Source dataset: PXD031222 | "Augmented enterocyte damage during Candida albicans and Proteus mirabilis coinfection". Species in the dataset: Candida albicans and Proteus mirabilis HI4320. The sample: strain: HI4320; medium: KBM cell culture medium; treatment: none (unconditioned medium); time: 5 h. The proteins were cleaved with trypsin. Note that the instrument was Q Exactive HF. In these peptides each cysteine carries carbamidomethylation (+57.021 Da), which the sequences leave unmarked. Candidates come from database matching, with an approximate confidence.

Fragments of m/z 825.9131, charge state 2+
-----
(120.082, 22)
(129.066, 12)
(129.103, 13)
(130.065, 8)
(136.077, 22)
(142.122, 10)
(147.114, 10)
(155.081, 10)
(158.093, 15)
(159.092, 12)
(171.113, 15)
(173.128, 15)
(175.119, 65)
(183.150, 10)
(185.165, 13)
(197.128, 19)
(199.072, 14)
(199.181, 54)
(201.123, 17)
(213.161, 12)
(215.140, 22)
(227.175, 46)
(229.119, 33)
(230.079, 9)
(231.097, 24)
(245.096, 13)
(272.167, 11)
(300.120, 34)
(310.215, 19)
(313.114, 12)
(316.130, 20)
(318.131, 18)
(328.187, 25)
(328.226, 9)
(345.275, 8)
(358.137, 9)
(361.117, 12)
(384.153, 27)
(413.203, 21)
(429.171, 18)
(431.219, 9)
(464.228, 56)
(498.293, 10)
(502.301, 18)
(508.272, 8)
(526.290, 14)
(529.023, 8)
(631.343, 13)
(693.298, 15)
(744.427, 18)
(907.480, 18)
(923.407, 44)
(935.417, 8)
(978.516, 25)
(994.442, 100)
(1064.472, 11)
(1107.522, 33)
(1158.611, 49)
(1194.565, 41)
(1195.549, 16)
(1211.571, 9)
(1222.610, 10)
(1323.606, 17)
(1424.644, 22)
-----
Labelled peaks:
* 175.119 = y1 +R
* 464.228 = y4 +MTG
* 693.298 = y6 +ND
* 923.407 = y8 +VM
* 994.442 = y9 +A
* 1107.522 = y10 +I
* 1194.565 = y11 +S
* 1323.606 = y12 +E
* 1424.644 = y13 +T
* 227.175 = b2 +IL
* 328.226 = b3 +T
* 158.093 = y1-NH3
* 310.215 = b3-H2O
* 526.290 = b5-H2O
* 199.181 = a2
* 171.113 = internal-AV
* 173.128 = internal-SI-CO
* 197.128 = internal-LT-H2O
* 201.123 = internal-SI
* 215.140 = internal-LT
* 230.079 = internal-ND
* 231.097 = internal-TE
* 300.120 = internal-TES-H2O
* 318.131 = internal-TES
* 361.117 = internal-MND
Candidates, best first:
* ILTESIAVMNDMTGR: 99%
PTMs: none; Chemical formula: C68H119N19O24S2; Monoisotopic mass: 1649.8117 Da; Precursor error: -0.0 ppm; From protein: Conjugal transfer protein (pilX4, B1VJ47); Location: 251-265; Taxon: Proteus mirabilis; Order not fixed by the main ion series: V8-M9, N10-D11, M12-G14